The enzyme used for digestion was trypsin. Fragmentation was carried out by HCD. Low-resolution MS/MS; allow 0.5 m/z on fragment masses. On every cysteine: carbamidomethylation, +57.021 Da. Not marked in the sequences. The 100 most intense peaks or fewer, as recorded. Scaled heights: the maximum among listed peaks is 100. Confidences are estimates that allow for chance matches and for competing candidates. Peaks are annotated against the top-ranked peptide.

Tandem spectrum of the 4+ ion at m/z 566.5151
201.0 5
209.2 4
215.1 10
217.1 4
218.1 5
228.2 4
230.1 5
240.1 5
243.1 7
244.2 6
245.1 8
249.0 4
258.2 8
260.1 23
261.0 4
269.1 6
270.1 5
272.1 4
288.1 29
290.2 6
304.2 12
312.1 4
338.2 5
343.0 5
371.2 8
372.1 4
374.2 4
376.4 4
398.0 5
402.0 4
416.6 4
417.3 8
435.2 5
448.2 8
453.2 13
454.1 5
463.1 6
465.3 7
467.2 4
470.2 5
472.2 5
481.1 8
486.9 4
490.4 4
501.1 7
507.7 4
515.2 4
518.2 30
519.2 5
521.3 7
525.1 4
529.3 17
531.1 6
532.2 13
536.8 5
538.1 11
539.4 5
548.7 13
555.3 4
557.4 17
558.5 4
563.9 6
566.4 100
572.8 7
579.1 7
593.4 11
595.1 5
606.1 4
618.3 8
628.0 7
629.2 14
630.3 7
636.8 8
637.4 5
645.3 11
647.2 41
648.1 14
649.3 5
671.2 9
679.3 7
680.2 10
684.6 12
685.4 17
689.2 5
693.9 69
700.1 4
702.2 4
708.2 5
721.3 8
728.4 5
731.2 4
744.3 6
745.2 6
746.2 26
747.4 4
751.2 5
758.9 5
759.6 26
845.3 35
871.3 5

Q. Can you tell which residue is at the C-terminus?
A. R, arginine.

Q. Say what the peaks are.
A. b11++ (693.9), y5 (647.2), y4 (518.2), y6 (746.2), b12++ (759.6), b8++ (529.3), y5 13C (648.1), y2 (304.2), b9++ (593.4), b3 (371.2), b10++ (636.8), y3 (417.3), b2 (243.1), y4 13C (519.2), a3 (343.0), y6 13C (747.4)

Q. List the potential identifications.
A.
- LEQYDRDHQSNMVETLER (confident)

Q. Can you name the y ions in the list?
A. y2, y3, y4, y5 and y6.

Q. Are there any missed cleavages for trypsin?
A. 1, located after R6.

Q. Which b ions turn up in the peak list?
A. b2, b3, b8, b9, b10, b11 and b12.

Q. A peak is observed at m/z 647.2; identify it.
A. The ion y5 gives the peak at m/z 647.2; it corresponds to the last 5 residues (ETLER), charge 1+.